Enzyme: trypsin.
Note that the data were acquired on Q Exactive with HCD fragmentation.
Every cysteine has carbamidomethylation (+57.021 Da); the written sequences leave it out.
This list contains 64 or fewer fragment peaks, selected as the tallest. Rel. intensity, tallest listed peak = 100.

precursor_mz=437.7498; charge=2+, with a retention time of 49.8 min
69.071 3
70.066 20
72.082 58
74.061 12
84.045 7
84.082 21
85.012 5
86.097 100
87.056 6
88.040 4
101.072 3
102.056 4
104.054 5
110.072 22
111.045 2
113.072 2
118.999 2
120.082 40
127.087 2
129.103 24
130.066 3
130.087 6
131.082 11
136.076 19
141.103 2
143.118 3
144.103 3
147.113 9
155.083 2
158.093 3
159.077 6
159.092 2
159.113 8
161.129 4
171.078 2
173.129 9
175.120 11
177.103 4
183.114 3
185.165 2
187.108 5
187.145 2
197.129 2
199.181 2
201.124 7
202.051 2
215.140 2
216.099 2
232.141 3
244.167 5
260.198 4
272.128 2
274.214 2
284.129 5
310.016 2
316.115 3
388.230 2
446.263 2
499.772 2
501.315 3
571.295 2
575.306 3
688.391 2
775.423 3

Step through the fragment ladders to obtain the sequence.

The precursor at m/z 437.7498, charge 2+, has a neutral mass of 873.485 Da.

For the y series, read from the C-terminus and start from water plus a proton (19.018):
y1 147.113: +128.095 = K
y2 260.198: +113.085 = L/I
y? 446.263: +186.065 = a gap, perhaps W, or A + D, or E + G
y? 575.306: +129.043 = E
y? 688.391: +113.085 = L/I
y? 775.423: +87.032 = S
Beyond the last y ion, up to the whole peptide (MH+): 99.07 = V

Together the steps give VSLE[gap 186.065]LK, with each open stretch written as its mass. Mass does not tell L from I, so L stands for either.

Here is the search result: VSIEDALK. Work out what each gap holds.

The gap of 186.065 is DA, calculated 186.064.
Total: 873.481 Da calculated, 873.485 Da from the precursor.

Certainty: secure
Fragment matches:
72.08,imm(V)
84.05,imm(E-H2O)
84.08,imm(K-NH3)
86.10,imm(L/I)
88.04,imm(D)
102.06,imm(E)
129.10,y1-H2O
130.09,y1-NH3
147.11,y1
159.11,a2
187.11,b2
260.20,y2
316.12,int. EDA
446.26,y4
575.31,y5
688.39,y6
775.42,y7